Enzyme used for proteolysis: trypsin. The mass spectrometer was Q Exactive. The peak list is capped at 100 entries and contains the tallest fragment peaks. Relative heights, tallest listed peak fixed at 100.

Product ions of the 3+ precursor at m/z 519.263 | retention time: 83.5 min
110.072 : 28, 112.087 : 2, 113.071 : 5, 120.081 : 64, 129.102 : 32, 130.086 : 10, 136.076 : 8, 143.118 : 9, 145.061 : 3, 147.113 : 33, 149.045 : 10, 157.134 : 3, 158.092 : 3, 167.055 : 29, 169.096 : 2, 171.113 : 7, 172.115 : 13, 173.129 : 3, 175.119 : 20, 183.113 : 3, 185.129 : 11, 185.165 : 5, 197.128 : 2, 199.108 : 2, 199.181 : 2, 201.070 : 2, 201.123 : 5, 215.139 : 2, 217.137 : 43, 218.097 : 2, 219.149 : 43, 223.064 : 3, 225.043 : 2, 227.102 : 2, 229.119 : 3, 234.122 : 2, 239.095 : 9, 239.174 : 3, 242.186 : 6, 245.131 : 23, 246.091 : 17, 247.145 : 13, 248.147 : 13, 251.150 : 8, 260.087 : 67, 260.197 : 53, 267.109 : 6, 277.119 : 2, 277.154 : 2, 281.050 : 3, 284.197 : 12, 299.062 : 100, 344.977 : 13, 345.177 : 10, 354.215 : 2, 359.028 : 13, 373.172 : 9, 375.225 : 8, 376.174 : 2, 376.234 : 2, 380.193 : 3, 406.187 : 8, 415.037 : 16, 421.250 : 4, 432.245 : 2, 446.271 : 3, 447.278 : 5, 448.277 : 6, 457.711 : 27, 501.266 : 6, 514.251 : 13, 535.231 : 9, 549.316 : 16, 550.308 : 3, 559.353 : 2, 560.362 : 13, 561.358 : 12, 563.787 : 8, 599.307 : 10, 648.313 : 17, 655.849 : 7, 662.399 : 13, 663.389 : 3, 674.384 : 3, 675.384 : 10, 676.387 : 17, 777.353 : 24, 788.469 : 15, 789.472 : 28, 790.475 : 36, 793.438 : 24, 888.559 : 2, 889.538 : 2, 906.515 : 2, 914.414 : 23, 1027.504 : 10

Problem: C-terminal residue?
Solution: Arginine, i.e. R.

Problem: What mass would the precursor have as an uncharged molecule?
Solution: It is 1554.767 Da, since (m/z − 1.00728) × 3 gives that value.

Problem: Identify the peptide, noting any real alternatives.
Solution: GGMLAVLHELEAC[Carbamidomethyl]R
Conf.: 0.99

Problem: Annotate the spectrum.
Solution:
imm. H	110.072
y7++	457.711
y6	777.353
y7	914.414
y1	175.119
b3	246.091
y5	648.313
y8++	514.251
y10++	599.307
y8	1027.504
y4	535.231
y9++	563.787
y3	406.187
y11++	655.849
y1-NH3	158.092
imm. R-NH3	112.087
a3	218.097